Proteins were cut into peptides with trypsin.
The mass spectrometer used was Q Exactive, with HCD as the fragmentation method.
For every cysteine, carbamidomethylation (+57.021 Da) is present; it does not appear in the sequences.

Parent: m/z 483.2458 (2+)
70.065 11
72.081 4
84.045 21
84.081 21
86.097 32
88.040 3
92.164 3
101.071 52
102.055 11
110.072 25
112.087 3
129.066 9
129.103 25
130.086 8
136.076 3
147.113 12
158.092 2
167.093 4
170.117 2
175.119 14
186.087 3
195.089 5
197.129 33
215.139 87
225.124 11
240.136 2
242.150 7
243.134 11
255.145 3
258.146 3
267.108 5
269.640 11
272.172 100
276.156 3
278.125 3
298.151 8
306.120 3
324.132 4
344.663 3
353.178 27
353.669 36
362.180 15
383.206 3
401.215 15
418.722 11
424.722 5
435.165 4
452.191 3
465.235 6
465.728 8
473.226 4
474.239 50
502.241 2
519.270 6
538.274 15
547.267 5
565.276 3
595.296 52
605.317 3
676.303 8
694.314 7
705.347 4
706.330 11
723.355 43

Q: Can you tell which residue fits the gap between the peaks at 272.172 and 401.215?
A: The separation is 129.043, consistent with glutamate (E) at residue mass 129.043.

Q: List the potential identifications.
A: EIQGHEPR
Chance of being right: 99%

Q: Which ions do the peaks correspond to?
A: {"272.172": "y2", "215.139": "a2", "101.071": "immonium Q", "595.296": "y5", "474.239": "prec-H2O 2+", "723.355": "y6", "353.669": "y6-NH3 2+", "86.097": "immonium L/I", "110.072": "immonium H", "84.045": "immonium E-H2O", "401.215": "y3", "538.274": "y4", "362.180": "y6 2+", "175.119": "y1", "102.055": "a1", "225.124": "b2-H2O", "706.330": "y6-NH3", "243.134": "b2", "418.722": "y7 2+", "269.640": "y4 2+", "70.065": "immonium P", "676.303": "b6-H2O", "298.151": "y5 2+", "694.314": "b6", "242.150": "int. IQ", "547.267": "b5-H2O", "195.089": "int. GH", "267.108": "int. HE", "705.347": "y6-H2O", "167.093": "int. GH-CO", "324.132": "int. GHE", "255.145": "y2-NH3", "112.087": "immonium R-NH3", "306.120": "int. GHE-H2O", "565.276": "b5", "452.191": "int. QGHE", "186.087": "int. QG", "383.206": "y3-H2O", "158.092": "y1-NH3"}

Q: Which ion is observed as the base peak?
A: The peak at m/z 272.172 is assigned to y2, which represents the last 2 residues (PR), charge 1+.

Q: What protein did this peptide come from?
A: Spectrin beta chain (Sptbn2, Q68FG2), residues 1536 to 1543.